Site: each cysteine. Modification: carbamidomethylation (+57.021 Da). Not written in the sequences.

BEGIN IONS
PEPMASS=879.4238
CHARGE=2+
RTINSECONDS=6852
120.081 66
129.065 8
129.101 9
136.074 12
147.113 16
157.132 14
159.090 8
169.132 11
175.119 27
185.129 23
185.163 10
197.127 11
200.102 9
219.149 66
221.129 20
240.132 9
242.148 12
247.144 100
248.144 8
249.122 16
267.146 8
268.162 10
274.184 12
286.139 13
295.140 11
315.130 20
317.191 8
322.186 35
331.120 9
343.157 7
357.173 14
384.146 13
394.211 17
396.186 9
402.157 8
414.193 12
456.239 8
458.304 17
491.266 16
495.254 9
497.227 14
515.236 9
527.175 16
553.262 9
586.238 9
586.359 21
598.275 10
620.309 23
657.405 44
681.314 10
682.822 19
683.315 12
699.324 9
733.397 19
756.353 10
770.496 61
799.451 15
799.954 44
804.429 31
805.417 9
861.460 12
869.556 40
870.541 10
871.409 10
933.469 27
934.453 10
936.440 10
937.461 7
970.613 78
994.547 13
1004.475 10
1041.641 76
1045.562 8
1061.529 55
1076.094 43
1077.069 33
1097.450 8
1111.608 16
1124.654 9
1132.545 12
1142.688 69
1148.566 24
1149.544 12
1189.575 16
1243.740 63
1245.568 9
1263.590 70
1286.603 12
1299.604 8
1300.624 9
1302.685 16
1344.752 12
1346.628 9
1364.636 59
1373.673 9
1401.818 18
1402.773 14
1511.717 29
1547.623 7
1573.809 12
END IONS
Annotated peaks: 147.11: y1 +K, 491.27: y4 +CAI, 620.31: y5 +E, 733.40: y6 +L, 804.43: y7 +A, 933.47: y8 +E, 1061.53: y10 +GA, 1148.57: y11 +S, 1263.59: y12 +N[Deamidated], 1364.64: y13 +T, 682.82: y13(2+), 1511.72: y14 +F, 756.35: y14(2+), 247.14: b2 +VF, 394.21: b3 +F, 495.25: b4 +T, 129.10: y1-H2O, 1245.57: y12-H2O, 1346.63: y13-H2O, 219.15: a2, 120.08: imm(F)
Proposed sequence: VFFTN[Deamidated]SGAEALECAIK [confident]
Calculated mass: 1756.8342 Da; Precursor error: -0.6 ppm; Intensity explained: 33%; Neutral mass: 1756.833 Da; Residues whose order the peaks leave open: V1-F2, G7-A8, C13-I15

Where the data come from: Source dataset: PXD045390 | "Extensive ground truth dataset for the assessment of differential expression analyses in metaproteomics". A ground-truth metaproteomics dataset built to benchmark statistical methods for differential protein abundance. Six microbes were grown in biological quadruplicate under one or two conditions (temperature, light, medium, or closely related strains) and their peptides were mixed at defined ratios into three background matrices (mouse feces, sterile corn root, gnotobiotic mouse feces), giving 13 mixes of different complexity in quadruplicate; pure cultures were also measured. The protein sample was treated with trypsin for digestion. How were the spectra acquired? On Orbitrap Exploris 480, using HCD.